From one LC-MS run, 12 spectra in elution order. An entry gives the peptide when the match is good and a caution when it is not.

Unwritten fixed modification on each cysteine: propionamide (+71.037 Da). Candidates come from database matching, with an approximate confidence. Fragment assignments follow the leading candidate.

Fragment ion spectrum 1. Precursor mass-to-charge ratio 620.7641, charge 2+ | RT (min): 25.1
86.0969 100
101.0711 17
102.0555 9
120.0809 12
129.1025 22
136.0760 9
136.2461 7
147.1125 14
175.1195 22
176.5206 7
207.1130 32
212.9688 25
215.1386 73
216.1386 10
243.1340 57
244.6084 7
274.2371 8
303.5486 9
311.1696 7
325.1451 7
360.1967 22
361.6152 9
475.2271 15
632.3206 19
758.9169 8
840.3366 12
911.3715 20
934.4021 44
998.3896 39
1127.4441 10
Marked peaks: 175.1195 is y1 +R, 360.1967 is y3 +GQ, 475.2271 is y4 +D, 840.3366 is y6 +W[+31.9898]M[+15.9949], 911.3715 is y7 +A, 998.3896 is y8 +S, 1127.4441 is y9 +E, 243.1340 is b2 +IE, 934.4021 is y8-CH4SO, 215.1386 is a2, 86.0969 is imm. L/I, 101.0711 is imm. Q, 102.0555 is imm. E
Assignment: IESAW[+31.9898]M[+15.9949]DGQR (prob. 90%)
Molecular formula: C50H77N15O20S | Mass error: -4.3 ppm | Share of listed intensity explained: 67% | Neutral mass: 1239.514 Da

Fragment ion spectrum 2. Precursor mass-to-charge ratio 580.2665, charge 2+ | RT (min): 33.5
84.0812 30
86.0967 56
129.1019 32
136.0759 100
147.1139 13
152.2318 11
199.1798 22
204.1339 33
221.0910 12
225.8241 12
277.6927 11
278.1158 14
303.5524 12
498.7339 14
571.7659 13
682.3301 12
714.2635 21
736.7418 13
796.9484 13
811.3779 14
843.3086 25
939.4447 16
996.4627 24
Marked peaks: 147.1139 is y1 +K, 204.1339 is y2 +G, 682.3301 is y6, 811.3779 is y7 +E, 939.4447 is y9 +GA, 996.4627 is y10 +G, 498.7339 is y10(2+), 221.0910 is b2 +YG, 278.1158 is b3 +G, 714.2635 is b7, 843.3086 is b8 +E, 129.1019 is y1-H2O, 84.0812 is imm. K-NH3, 86.0967 is imm. L/I, 136.0759 is imm. Y
Assignment: YGGAEVDELGK and a sodium ion in place of a proton (+21.982 Da), position not fixed by the fragments (prob. 90%)
Neutral mass: 1158.518 Da

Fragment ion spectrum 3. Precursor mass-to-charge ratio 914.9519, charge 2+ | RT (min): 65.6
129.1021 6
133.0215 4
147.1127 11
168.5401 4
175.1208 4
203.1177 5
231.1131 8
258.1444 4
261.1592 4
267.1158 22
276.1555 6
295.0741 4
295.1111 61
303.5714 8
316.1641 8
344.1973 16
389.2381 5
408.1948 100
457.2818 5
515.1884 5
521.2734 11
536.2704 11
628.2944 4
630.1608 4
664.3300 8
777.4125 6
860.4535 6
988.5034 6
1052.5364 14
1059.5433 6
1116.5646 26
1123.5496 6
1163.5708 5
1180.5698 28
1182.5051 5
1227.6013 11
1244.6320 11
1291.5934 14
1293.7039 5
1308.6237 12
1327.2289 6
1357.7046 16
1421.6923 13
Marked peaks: 147.1127 is y1 +K, 276.1555 is y2 +E, 389.2381 is y3 +L, 1123.5496 is y9, 1180.5698 is y10 +G, 1308.6237 is y11 +Q, 295.1111 is b2 +M[+15.9949]F, 408.1948 is b3 +L, 521.2734 is b4 +L, 129.1021 is y1-H2O, 258.1444 is y2-H2O, 231.1131 is b2-CH4SO, 344.1973 is b3-CH4SO, 457.2818 is b4-CH4SO, 267.1158 is a2, 261.1592 is internal FL
Assignment: M[+15.9949]FLLQGAQM[+31.9898]LQMLEK (prob. 65%); else M[+15.9949]FLLQGAQMLQM[+31.9898]LEK (prob. 25%)
Neutral mass: 1827.889 Da

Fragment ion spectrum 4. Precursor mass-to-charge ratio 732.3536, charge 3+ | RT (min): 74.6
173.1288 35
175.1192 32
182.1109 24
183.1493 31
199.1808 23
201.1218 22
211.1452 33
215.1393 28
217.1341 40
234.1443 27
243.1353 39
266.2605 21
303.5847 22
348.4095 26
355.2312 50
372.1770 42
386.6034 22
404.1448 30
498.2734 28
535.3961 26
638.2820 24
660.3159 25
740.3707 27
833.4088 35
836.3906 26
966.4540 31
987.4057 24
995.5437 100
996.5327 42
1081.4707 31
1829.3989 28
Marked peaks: 234.1443 is y2 +SK, 638.2820 is y5 +QEM[+15.9949], 966.4540 is y8 +SLQ, 1081.4707 is y9 +D, 243.1353 is b2 +IE, 372.1770 is b3 +E, 215.1393 is a2
Assignment: IEELCPFPLDSLQQEM[+15.9949]SK via the M+1 peak (prob. 90%)
Molecular formula: C95H152N22O33S2 | Share of listed intensity explained: 22% | Neutral mass: 2194.039 Da (M+1 peak)

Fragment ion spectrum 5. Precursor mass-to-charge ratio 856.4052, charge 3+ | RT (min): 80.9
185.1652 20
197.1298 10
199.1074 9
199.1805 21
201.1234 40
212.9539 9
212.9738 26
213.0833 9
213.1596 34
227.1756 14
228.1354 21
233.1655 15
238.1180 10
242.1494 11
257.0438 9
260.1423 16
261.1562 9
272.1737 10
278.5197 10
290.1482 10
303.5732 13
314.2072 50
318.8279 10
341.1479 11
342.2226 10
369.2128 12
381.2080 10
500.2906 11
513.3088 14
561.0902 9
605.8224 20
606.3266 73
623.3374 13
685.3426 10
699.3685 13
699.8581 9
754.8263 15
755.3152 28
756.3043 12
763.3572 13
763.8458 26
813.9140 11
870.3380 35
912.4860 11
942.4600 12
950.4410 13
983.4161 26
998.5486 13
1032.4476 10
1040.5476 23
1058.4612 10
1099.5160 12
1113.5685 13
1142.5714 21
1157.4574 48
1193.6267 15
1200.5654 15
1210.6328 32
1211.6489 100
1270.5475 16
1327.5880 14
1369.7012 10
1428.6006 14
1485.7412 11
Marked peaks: 290.1482 is y2 +DR, 755.3152 is y6, 870.3380 is y7 +D, 983.4161 is y8 +I, 1157.4574 is y9 +C, 1270.5475 is y10 +L, 1327.5880 is y11 +G, 1428.6006 is y12 +T, 763.3572 is y13(2+) +P, 213.1596 is b2 +VL, 685.3426 is b6, 754.8263 is y13-NH3(2+), 185.1652 is a2, 369.2128 is internal PTGL
Assignment: VLVQ[+0.9840]EDLGWPTGLCIDYMNGDR via the M+1 peak (prob. 60%); else VLVQEDLGWPTGLCIDYMNGDR via the M+2 peak (prob. 30%)
Neutral mass: 2566.194 Da (M+1 peak)

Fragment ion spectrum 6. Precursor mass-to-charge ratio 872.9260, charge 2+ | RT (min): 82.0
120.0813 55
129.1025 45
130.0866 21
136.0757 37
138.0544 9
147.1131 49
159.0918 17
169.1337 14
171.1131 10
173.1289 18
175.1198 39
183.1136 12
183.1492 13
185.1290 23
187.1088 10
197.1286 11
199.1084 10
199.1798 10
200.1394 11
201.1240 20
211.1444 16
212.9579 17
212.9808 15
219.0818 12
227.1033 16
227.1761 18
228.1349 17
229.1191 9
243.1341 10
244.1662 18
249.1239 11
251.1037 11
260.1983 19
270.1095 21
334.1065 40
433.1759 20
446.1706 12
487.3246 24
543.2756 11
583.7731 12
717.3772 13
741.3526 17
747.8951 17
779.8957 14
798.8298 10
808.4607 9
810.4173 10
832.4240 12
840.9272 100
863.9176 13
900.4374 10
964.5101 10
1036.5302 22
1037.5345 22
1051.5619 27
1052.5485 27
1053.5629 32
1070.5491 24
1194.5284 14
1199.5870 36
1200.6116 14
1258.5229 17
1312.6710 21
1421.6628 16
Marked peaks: 147.1131 is y1 +K, 260.1983 is y2 +L, 487.3246 is y4 +LN, 900.4374 is y7 +FE[+21.9819]D, 1070.5491 is y9 +AV, 1199.5870 is y10 +E, 1312.6710 is y11 +I, 779.8957 is y13(2+) +M[+15.9949]V, 334.1065 is b3 +ADM[+15.9949], 433.1759 is b4 +V, 1258.5229 is b11, 129.1025 is y1-H2O, 130.0866 is y1-NH3, 1052.5485 is y9-H2O, 747.8951 is y13-CH4SO(2+), 270.1095 is b3-CH4SO, 1194.5284 is b11-CH4SO, 1421.6628 is b13-CH4SO, 840.9272 is precursor-CH4SO(2+), 863.9176 is precursor-H2O(2+), 120.0813 is imm. F
Assignment: ADM[+15.9949]VIEAVFEDLNLK with a sodium ion in place of a proton (+21.982 Da) (unlocalised) (prob. 90%)
Neutral mass: 1743.837 Da

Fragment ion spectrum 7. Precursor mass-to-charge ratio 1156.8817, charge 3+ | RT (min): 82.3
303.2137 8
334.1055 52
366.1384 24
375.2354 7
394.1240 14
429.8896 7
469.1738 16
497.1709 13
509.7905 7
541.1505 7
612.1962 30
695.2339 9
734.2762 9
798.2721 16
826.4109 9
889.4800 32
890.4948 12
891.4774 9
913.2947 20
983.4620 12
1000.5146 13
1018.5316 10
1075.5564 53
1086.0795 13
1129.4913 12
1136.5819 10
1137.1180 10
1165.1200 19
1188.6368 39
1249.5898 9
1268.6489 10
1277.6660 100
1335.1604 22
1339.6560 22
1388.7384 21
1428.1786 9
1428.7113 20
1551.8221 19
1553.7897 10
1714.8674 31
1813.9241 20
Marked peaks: 303.2137 is y2 +KR, 889.4800 is y9, 1018.5316 is y10 +E, 1075.5564 is y11 +G, 1188.6368 is y12 +L, 1388.7384 is y14 +TV, 1551.8221 is y15 +Y, 1714.8674 is y16 +Y, 1813.9241 is y17 +V, 1000.5146 is y19(2+) +SV, 1277.6660 is y25(2+), 1335.1604 is y26(2+) +D, 334.1055 is b3 +AM[+15.9949]D, 497.1709 is b4 +Y, 612.1962 is b5 +D, 798.2721 is b6 +W, 913.2947 is b7 +D, 1268.6489 is y25-H2O(2+), 734.2762 is b6-CH4SO, 469.1738 is a4, 394.1240 is internal DYD
Assignment: AM[+15.9949]DYDWDPEGTGLSVVYYTVLGEGSNSGAIKR via the M+2 peak (prob. 90%)
Molecular formula: C152H228N38O53S | Share of listed intensity explained: 70% | Neutral mass: 3467.623 Da (M+2 peak)

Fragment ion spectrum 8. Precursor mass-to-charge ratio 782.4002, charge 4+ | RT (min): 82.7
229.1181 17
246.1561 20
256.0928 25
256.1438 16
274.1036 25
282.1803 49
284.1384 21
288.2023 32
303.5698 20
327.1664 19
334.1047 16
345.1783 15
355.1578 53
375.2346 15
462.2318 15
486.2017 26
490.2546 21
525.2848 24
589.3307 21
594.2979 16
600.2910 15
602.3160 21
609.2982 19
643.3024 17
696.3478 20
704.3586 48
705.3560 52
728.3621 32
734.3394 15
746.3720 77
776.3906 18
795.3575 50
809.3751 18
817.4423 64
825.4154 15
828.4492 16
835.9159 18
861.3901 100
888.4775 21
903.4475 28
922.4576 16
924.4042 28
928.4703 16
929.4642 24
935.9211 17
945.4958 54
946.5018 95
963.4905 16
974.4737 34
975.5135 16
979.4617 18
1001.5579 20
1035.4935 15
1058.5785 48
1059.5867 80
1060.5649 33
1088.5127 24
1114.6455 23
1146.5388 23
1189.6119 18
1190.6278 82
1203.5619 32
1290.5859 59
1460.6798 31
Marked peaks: 246.1561 is y2 +AR, 861.3901 is y7, 974.4737 is y8 +I, 1088.5127 is y9 +N, 1203.5619 is y10 +N[+0.9840], 1290.5859 is y11 +S, 1460.6798 is y13 +AV, 835.9159 is y15(2+) +PI, 746.3720 is b8, 600.2910 is y5-NH3, 728.3621 is b8-H2O, 825.4154 is b9-H2O, 282.1803 is internal PIA
Assignment: TAAAQFGVPWLQSVPIAVSN[+0.9840]NIDEEELAR (prob. 80%); else TAAAQFGVPWLQSVPIAVSNN[+0.9840]IDEEELAR (prob. 10%)
Neutral mass: 3125.572 Da

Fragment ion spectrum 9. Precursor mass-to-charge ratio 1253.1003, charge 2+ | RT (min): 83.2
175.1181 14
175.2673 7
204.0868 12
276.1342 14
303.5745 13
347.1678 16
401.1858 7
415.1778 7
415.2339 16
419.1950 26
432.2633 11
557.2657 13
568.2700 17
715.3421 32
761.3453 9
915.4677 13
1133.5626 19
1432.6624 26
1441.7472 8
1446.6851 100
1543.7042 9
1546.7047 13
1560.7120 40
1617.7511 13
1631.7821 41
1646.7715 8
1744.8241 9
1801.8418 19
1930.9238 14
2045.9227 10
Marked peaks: 175.1181 is y1 +R, 568.2700 is y4 +YSE[+14.0157], 715.3421 is y5 +F, 915.4677 is y7 +TV, 1133.5626 is y9 +AF, 1446.6851 is y12 +PTD, 1560.7120 is y13 +N, 1631.7821 is y14 +A, 1744.8241 is y15 +L, 1801.8418 is y16 +G, 1930.9238 is y17 +E, 2045.9227 is y18 +D, 276.1342 is b3 +AGF, 347.1678 is b4 +A, 761.3453 is b8, 1543.7042 is y13-NH3, 557.2657 is b6-H2O, 415.1778 is internal LDEG
Assignment: AGFALDEGLANPTDAFTVFYSE[+14.0157]R (prob. 85%); else anything else (prob. 15%)
Molecular formula: C114H165N27O37 | Mass error: +0.0 ppm | Share of listed intensity explained: 71% | Neutral mass: 2504.186 Da

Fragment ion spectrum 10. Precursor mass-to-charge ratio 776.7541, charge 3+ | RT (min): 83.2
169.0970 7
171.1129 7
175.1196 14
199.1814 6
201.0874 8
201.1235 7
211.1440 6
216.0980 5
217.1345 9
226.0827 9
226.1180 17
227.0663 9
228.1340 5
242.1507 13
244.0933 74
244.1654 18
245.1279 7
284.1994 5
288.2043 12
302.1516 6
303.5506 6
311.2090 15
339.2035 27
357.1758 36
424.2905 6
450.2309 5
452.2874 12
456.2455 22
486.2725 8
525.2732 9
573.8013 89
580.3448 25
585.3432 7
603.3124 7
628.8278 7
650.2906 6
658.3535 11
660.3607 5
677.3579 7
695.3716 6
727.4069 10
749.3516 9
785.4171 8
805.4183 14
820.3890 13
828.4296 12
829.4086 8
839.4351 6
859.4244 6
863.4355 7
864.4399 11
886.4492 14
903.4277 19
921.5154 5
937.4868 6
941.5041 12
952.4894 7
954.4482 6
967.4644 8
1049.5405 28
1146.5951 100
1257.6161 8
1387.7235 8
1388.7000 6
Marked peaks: 244.1654 is y2 +PK, 658.3535 is y6, 805.4183 is y7 +F, 952.4894 is y8 +F, 1049.5405 is y9 +P, 525.2732 is y9(2+), 1146.5951 is y10 +P, 573.8013 is y10(2+), 1387.7235 is y12 +LQ, 244.0933 is b2 +N[+0.9840]Q, 357.1758 is b3 +I, 456.2455 is b4 +V, 603.3124 is b5 +F, 828.4296 is b8 +PAG, 941.5041 is b9 +I, 1257.6161 is y11-NH3, 628.8278 is y11-H2O(2+), 226.0827 is b2-H2O, 227.0663 is b2-NH3, 216.0980 is a2, 169.0970 is internal PA, 171.1129 is internal GI, 217.1345 is internal FP-CO, 226.1180 is internal QP, 242.1507 is internal QI, 245.1279 is internal FP, 339.2035 is internal LQP, 452.2874 is internal ILQP, 580.3448 is internal PAGILQ
Assignment: N[+0.9840]QIVFPAGILQPPFFSAQQPK (prob. 75%); else NQ[+0.9840]IVFPAGILQPPFFSAQQPK (prob. 20%)
Neutral mass: 2327.240 Da

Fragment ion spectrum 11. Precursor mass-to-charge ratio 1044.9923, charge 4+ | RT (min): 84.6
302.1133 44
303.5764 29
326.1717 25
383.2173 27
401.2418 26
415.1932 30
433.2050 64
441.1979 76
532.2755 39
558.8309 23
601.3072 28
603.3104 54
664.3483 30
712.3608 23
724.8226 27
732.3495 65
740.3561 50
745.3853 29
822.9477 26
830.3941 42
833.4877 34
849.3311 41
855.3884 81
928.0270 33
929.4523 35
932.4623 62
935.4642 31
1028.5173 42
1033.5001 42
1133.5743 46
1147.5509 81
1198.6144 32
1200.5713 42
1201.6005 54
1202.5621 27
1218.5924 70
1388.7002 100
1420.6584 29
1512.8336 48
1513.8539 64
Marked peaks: 433.2050 is y4, 532.2755 is y5 +V, 603.3104 is y6 +A, 732.3495 is y7 +E, 932.4623 is y9 +TV, 1033.5001 is y10 +T, 1147.5509 is y11 +N, 1218.5924 is y12 +A, 1388.7002 is y14 +GI, 302.1133 is b2 +WD, 415.1932 is b3 +L, 740.3561 is b6 +PEV, 855.3884 is b7 +D, 1200.5713 is y12-H2O, 935.4642 is y20-NH3(2+), 712.3608 is a6, 326.1717 is internal DLP, 441.1979 is internal PEVD, 601.3072 is internal PWVFA
Assignment: WDLPEVDPETMQTSEPWVFAGGDVVGIANTTVEAVNDGK via the M+3 peak (prob. 50%); else WDLPEVDPETMQ[+0.9840]TSEPWVFAGGDVVGIANTTVEAVNDGK via the M+2 peak (prob. 40%)
Neutral mass: 4175.940 Da (M+3 peak)

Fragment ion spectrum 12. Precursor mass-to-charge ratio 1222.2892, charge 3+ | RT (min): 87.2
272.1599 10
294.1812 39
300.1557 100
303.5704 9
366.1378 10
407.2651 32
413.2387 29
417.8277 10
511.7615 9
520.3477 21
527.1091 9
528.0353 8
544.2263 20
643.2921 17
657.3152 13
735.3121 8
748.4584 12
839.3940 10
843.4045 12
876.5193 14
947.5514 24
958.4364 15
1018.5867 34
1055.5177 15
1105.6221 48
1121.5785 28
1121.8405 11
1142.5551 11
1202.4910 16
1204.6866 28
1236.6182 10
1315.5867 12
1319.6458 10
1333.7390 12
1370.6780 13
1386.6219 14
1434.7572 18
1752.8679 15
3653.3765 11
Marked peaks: 294.1812 is y2 +FK, 407.2651 is y3 +L, 520.3477 is y4 +L, 748.4584 is y6 +DI, 876.5193 is y7 +Q, 947.5514 is y8 +A, 1018.5867 is y9 +A, 1105.6221 is y10 +S, 1204.6866 is y11 +V, 1333.7390 is y12 +E, 1434.7572 is y13 +T, 300.1557 is b3 +DAI, 413.2387 is b4 +L, 1055.5177 is b10, 1142.5551 is b11 +S, 1370.6780 is b13 +LD, 272.1599 is a3, 544.2263 is internal PTETD, 643.2921 is internal PTETDV
Assignment: DAILPTETDVSLDEDLALSTETEVSAAQDILLFK via the M+2 peak (prob. 90%)
Molecular formula: C160H260N36O61 | Share of listed intensity explained: 68% | Neutral mass: 3663.846 Da (M+2 peak)

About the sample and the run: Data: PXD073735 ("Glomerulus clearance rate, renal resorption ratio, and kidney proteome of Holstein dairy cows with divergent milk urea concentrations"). The sample analysed here came from Bos taurus. Sample details: strain: German Holstein; material: kidney cortex and medulla; medium: total mixed ration, 15% crude protein. Proteolytic enzyme: trypsin. MS used: Q Exactive HF.